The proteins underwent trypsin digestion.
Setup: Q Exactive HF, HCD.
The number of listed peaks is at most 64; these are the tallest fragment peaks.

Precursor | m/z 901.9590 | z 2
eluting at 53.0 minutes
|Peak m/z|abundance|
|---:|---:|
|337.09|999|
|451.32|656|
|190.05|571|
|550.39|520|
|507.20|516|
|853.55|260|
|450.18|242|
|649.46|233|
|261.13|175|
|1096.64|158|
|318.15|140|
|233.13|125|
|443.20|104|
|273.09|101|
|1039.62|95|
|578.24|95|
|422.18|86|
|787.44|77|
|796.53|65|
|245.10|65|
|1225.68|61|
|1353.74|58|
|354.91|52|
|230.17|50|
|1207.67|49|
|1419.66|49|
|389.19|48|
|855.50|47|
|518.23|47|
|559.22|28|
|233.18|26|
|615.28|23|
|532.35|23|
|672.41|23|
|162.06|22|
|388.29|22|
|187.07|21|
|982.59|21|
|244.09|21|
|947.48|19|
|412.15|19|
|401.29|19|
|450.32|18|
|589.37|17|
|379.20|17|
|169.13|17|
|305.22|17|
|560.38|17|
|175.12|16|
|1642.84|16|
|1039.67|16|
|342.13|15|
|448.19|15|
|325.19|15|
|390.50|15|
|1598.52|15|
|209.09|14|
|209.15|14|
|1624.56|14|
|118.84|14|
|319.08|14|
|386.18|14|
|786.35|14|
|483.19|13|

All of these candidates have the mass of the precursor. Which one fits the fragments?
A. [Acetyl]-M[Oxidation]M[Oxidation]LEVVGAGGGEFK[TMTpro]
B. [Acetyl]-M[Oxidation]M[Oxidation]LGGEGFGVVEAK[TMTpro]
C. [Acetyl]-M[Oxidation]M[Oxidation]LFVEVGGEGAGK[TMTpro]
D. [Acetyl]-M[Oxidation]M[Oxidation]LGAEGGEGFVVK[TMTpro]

Choose D, [Acetyl]-M[Oxidation]M[Oxidation]LGAEGGEGFVVK[TMTpro]. For the b and y ions, the match counts are 5 for A, 6 for B, 5 for C and 15 for D.

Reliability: 99%
Fragment assignments:
a(1) 162.06
internal EG 187.07
b(1) 190.05
internal M[Oxidation]L-CO 233.13
internal EGG 244.09
internal M[Oxidation]L 261.13
b(2)-CH4SO 273.09
whole tag 305.22
internal M[Oxidation]LG 318.15
b(2)-H2O 319.08
b(2) 337.09
b(3)-CH4SO 386.18
internal M[Oxidation]LGA 389.19
a(3) 422.18
b(4)-CH4SO 443.20
b(3) 450.18
y(1) 451.32
b(4) 507.20
y(2) 550.39
b(5) 578.24
y(3) 649.46
y(4) 796.53
y(5) 853.55
y(6) 982.59
y(7) 1039.62
y(8) 1096.64
y(9)-H2O 1207.67
y(9) 1225.68
y(11) 1353.74